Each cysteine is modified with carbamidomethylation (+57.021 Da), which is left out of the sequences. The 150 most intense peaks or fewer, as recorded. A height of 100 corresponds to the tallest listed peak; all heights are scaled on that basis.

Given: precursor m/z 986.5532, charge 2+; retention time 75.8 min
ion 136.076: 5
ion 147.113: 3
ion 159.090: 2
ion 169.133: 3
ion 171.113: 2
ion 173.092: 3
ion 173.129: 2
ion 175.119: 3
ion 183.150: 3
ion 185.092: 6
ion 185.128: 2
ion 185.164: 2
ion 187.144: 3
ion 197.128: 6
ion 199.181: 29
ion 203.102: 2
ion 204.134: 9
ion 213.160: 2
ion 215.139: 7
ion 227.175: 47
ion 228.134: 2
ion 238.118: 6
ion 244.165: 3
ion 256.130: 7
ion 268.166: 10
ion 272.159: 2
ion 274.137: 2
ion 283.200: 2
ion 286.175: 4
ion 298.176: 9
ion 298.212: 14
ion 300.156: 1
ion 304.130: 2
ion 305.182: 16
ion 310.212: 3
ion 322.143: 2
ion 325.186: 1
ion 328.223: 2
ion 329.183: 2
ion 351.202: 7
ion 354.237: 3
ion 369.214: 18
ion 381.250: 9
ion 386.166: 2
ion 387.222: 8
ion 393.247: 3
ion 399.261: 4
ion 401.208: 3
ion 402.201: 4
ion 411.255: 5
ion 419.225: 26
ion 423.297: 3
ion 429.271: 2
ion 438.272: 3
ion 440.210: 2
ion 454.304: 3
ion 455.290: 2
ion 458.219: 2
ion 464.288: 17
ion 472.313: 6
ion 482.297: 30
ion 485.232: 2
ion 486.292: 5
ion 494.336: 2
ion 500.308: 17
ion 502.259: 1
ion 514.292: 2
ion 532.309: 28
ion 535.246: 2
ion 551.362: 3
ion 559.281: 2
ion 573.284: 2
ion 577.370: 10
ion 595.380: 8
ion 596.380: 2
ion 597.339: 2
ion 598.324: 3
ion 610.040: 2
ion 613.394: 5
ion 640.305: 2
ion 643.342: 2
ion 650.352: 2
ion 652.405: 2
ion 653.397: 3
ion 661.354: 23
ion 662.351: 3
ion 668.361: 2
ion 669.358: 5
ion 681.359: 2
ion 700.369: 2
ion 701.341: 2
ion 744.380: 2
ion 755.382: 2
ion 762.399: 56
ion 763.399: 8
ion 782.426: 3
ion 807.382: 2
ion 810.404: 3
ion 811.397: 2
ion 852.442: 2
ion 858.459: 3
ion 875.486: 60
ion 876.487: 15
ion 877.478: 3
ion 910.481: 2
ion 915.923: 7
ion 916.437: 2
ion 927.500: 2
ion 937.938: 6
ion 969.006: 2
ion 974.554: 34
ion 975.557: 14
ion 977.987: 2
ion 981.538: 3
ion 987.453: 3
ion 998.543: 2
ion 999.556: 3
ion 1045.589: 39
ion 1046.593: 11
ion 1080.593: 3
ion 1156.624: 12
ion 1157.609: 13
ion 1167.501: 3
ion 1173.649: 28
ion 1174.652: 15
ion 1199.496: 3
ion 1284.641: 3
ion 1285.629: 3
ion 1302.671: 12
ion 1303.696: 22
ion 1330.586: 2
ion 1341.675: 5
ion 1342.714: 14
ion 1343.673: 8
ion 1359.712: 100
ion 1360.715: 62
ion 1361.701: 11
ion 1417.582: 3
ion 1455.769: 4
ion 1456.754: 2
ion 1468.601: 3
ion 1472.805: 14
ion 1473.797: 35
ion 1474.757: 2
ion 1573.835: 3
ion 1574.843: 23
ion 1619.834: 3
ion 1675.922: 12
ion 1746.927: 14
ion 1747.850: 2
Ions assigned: 147.11 y1 +K; 204.13 y2 +G; 305.18 y3 +T; 419.23 y4 +N; 532.31 y5 +L; 661.35 y6 +E; 762.40 y7 +T; 875.49 y8 +L; 974.55 y9 +V; 1045.59 y10 +A; 1173.65 y11 +Q; 1359.71 y13 +GE; 1472.81 y14 +L; 1573.84 y15 +T; 227.18 b2 +IL; 298.21 b3 +A; 399.26 b4 +T; 500.31 b5 +T; 613.39 b6 +L; 998.54 b10; 402.20 y4-17; 643.34 y6-18; 858.46 y8-17; 1156.62 y11-17; 1455.77 y14-17; 381.25 b4-18; 482.30 b5-18; 595.38 b6-18; 652.41 b7-18; 910.48 b9-17; 1080.59 b11-17; 199.18 a2; 472.31 a5; 171.11 int LG; 173.09 int AT; 185.09 int TT-18; 185.13 int LA; 185.16 int VL-28; 187.14 int TL-28; 197.13 int TL-18; 203.10 int TT; 213.16 int VL; 215.14 int TL; 228.13 int LN; 268.17 int LAT-18; 272.16 int TLG; 286.18 int LAT; 300.16 int LGE; 329.18 int LNT; 386.17 int GEQA; 387.22 int LATT; 596.38 b6-18 M+1; 763.40 y7 M+1; 876.49 y8 M+1; 975.56 y9 M+1; 1046.59 y10 M+1; 1174.65 y11 M+1; 1360.72 y13 M+1
Candidates:
#1 ILATTLGEQAVLTELNTGK (0.99)
Elemental formula: C86H150N22O30; Error: +1.5 ppm; Explained intensity: 66%; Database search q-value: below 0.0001; Neutral mass: 1971.092 Da

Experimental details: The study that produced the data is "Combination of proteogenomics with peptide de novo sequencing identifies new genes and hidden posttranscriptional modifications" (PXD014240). Origin (species): Sordaria macrospora. Protease for the digest: trypsin.